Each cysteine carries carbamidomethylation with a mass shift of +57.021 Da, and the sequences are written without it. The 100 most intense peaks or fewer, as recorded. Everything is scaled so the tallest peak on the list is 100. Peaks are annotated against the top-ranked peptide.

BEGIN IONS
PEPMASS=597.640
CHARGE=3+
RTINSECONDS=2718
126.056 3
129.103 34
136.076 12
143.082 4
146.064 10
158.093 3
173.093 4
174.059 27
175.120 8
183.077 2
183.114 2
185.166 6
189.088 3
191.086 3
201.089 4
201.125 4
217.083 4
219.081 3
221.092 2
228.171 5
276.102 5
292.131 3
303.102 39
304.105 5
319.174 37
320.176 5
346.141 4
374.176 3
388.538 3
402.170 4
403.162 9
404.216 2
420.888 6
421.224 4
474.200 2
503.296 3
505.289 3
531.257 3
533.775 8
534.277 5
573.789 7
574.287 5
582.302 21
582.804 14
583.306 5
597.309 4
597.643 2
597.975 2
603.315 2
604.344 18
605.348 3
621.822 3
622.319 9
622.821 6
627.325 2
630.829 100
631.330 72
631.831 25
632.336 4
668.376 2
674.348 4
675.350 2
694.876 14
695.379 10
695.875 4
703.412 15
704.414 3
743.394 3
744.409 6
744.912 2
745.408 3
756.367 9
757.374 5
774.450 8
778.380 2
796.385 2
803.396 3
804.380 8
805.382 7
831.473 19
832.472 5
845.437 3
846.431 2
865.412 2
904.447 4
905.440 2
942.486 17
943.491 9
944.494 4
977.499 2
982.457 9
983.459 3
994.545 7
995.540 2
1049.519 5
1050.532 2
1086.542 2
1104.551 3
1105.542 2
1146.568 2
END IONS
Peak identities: y1-NH3 at 158.093; y1 at 175.120; int(VK) at 228.171; a2 at 276.102; y3 at 319.174; y3 isotope at 320.176; b3 at 403.162; int(PPPGR) at 505.289; b4 at 531.257; y10^2+ at 533.775; y10^2+ isotope at 534.277; y11-NH3^2+ at 573.789; y11-NH3^2+ isotope at 574.287; y11^2+ at 582.302; y11^2+ isotope at 582.804; y11^2+ 2nd isotope at 583.306; prec^3+ at 597.643; prec^3+ isotope at 597.975; b11-H2O^2+ at 621.822; b11-NH3^2+ at 622.319; b11-NH3^2+ isotope at 622.821; b11^2+ at 630.829; b11^2+ isotope at 631.330; b11^2+ 2nd isotope at 631.831; b11^2+ 3rd isotope at 632.336; y13^2+ at 694.876; y13^2+ isotope at 695.379; y13^2+ 2nd isotope at 695.875; y14^2+ at 744.409; y14^2+ isotope at 744.912; y14^2+ 2nd isotope at 745.408; y7 at 756.367; y7 isotope at 757.374; y10-NH3 at 1049.519; y10-NH3 isotope at 1050.532; y11-NH3 at 1146.568
Candidates, best first: {"(carb)-MEVKPPPGRPQPDSGR": "almost certain, 99%"}
PTMs: carbamylation on the N-terminus
Theoretical neutral mass: 1789.8894 Da
Bond coverage: 9 of 15
Protein: Heterogeneous nuclear ribonucleoprotein A3 (HNRNPA3, P51991)
Organism: Homo sapiens
Precursor neutral mass: 1789.898 Da
Order taken from the database: M1-E2, P7-R9, P10-Q11, P12-D13, S14-G15

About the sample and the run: The sample material stems from Homo sapiens. Sample conditions: material: colon mucosa biopsy (sigmoid); clinical group: healthy control; method: nanoLC C18, Q Exactive Plus, positive DDA, label-free. Peptides were generated by digestion with trypsin. Which fragmentation method? HCD.